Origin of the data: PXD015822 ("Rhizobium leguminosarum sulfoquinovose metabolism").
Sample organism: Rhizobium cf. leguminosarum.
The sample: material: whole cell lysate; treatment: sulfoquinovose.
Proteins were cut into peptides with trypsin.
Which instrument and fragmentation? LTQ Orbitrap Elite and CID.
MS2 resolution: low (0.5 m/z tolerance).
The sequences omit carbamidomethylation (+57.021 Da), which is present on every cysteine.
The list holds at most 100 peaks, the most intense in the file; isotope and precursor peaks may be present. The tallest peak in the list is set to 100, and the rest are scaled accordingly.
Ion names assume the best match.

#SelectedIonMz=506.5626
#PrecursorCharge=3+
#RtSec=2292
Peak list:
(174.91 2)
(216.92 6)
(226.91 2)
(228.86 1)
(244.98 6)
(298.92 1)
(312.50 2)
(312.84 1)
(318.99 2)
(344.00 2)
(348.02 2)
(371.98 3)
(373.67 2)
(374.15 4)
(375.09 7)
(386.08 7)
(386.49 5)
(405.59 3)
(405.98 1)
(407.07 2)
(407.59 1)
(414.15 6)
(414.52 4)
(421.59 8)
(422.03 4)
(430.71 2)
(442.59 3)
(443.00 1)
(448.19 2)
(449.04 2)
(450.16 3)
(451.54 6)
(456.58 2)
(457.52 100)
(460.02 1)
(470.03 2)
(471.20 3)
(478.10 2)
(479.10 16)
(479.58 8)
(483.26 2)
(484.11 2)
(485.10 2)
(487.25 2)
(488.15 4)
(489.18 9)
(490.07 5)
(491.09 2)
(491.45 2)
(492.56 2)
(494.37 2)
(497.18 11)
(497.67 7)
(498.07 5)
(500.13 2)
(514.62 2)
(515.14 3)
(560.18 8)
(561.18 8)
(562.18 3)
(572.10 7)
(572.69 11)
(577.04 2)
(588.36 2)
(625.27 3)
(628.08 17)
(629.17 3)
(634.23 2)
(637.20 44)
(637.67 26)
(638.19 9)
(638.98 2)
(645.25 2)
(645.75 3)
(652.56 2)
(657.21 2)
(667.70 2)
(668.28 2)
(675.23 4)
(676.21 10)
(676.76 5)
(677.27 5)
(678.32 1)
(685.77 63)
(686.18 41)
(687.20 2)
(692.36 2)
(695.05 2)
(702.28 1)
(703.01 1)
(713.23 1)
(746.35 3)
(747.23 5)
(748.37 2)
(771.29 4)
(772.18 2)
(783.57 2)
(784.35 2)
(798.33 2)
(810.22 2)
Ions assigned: 375.09 = y3 +SIR | 676.21 = y6 +DAN(+0.98) | 747.23 = y7 +A | 637.20 = y11 2+ | 685.77 = y12 2+ +P | 457.52 = y12 3+ | 244.98 = b2 +FP | 771.29 = b6 | 421.59 = b7 2+ +A | 479.10 = b8 2+ +D | 628.08 = y11-H2O 2+ | 572.69 = y10 2+ or b10 2+ | 748.37 = y7 M+1 | 772.18 = b6 M+1
Possible sequences:
  FPEMEHADAN(+0.98)SIR (moderate)